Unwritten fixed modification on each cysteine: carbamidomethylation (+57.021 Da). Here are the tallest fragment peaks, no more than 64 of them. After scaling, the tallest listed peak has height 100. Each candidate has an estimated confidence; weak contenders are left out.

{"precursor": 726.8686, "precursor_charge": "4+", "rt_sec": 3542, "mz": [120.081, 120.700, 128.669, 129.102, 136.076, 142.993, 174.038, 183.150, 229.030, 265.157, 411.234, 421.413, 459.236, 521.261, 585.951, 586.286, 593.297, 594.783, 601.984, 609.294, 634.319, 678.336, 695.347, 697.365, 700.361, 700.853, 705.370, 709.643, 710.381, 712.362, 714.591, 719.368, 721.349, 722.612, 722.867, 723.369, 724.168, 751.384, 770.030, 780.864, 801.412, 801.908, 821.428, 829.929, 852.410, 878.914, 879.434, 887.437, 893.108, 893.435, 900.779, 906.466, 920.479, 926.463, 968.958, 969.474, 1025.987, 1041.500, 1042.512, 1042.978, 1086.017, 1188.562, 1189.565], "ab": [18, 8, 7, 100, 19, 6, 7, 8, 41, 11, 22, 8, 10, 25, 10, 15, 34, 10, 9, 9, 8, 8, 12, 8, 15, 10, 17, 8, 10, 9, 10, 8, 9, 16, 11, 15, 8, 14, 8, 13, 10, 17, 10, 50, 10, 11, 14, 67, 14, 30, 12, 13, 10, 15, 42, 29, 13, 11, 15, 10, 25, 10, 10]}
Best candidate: KVINAAHSFYN[Deamidated]GTTTLPISDEDRTPR, probability 0.90
PTMs: deamidation on N11
Elemental formula: C126H198N36O43
Calculated monoisotopic mass: 2903.4413 Da
Cleavages seen: 11 of 25
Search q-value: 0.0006
Protein match: GMP synthase [glutamine-hydrolyzing] (GMPS, P49915)
Species: Homo sapiens
Residues whose order the peaks leave open: K1-V2, I3-A6, T15-L16, P17-D22, R23-R26
Identified fragments: 120.081 is imm. F; 136.076 is imm. Y; 411.234 is b8++; 593.297 is y10++; 695.347 is y18+++; 700.361 is y12++; 722.612 is parent-NH3++++; 722.867 is parent-NH3++++ iso1; 770.030 is y20+++; 801.412 is y14++; 801.908 is y14++ iso1; 829.929 is y15++; 878.914 is y16-NH3++; 887.437 is y16++; 893.108 is y24+++; 893.435 is y24+++ iso1; 968.958 is y17++; 1042.512 is y18++; 1086.017 is y19++; 1188.562 is b22++

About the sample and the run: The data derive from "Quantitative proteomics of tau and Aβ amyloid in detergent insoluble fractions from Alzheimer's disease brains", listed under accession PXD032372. The sample is from Homo sapiens. Experimental condition: material: frontal cortex; clinical group: Alzheimer's disease. Enzymatic digestion was performed using Lys-N. Which instrument and fragmentation? Orbitrap Eclipse and HCD.